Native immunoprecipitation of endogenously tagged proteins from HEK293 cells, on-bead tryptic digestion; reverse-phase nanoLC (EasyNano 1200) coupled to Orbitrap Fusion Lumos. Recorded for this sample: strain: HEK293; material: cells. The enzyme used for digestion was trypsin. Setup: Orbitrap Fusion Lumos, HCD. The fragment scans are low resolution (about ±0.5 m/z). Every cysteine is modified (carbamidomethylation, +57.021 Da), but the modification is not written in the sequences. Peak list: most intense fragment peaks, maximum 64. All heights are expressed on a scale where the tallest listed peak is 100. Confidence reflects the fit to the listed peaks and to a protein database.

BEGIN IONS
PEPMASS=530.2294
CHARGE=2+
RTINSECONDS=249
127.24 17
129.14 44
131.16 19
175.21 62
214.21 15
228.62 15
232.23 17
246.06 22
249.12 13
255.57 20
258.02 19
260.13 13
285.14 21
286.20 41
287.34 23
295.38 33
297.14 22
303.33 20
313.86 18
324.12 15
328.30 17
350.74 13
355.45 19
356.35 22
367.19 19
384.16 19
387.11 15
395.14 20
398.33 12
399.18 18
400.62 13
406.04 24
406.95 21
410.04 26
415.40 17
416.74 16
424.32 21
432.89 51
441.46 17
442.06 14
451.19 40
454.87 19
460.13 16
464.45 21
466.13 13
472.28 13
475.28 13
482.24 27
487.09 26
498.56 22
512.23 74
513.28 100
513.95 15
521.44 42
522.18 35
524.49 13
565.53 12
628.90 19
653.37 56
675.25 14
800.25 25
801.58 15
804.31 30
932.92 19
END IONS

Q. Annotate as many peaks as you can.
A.
175.21 y1 +R
395.14 y3 +YG
482.24 y4 +S
653.37 y6 +GN
800.25 y7 +M[Oxidation]
451.19 y8^2 +T
260.13 b3 +SAT
214.21 y2-H2O
131.16 a2
232.23 y2 or a3
521.44 precursor-H2O^2
522.18 precursor-NH3^2

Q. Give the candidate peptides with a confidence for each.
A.
1. SATM[Oxidation]GNSYGR, 99%

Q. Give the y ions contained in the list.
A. y1, y3, y4, y6, y7 and y8.